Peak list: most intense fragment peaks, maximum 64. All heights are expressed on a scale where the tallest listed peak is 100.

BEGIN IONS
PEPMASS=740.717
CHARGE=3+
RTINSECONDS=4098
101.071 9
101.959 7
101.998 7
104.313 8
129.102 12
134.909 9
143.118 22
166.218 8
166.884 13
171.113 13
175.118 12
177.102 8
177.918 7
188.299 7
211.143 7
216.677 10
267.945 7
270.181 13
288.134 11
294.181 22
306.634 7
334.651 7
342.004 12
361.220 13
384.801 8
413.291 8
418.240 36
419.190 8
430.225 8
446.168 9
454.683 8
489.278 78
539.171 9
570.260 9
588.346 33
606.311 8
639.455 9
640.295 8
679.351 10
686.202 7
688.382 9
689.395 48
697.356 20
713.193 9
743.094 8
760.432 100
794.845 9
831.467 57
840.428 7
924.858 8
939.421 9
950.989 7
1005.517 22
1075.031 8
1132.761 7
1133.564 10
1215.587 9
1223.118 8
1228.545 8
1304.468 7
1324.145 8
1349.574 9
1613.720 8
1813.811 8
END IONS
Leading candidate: (+43.01)-GLVSTLQSATEQMAATVAGSVR - very likely
Modified residues: carbamylation on the N-terminus
Formula: C91H158N28O34S
Theoretical neutral mass: 2219.1216 Da
Matched intensity: 46%
Species: Homo sapiens
Precursor neutral mass: 2219.129 Da
Assigned peaks: 175.12 [y1]; 361.22 [y3]; 418.24 [y4]; 489.28 [y5]; 588.35 [y6]; 689.40 [y7]; 760.43 [y8]; 831.47 [y9]; 143.12 [int. VA-CO]; 171.11 [int. VA]; 101.07 [imm(Q)]

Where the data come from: Organism(s): Homo sapiens. The sample: clinical group: histologically normal; time: adult; material: CD4+ T cells; extract: SDS-PAGE gel protein fractionation; method: gel fractionation, LTQ Orbitrap Velos; fraction: 38. The proteins were cleaved with trypsin. MS/MS fragmentation: HCD.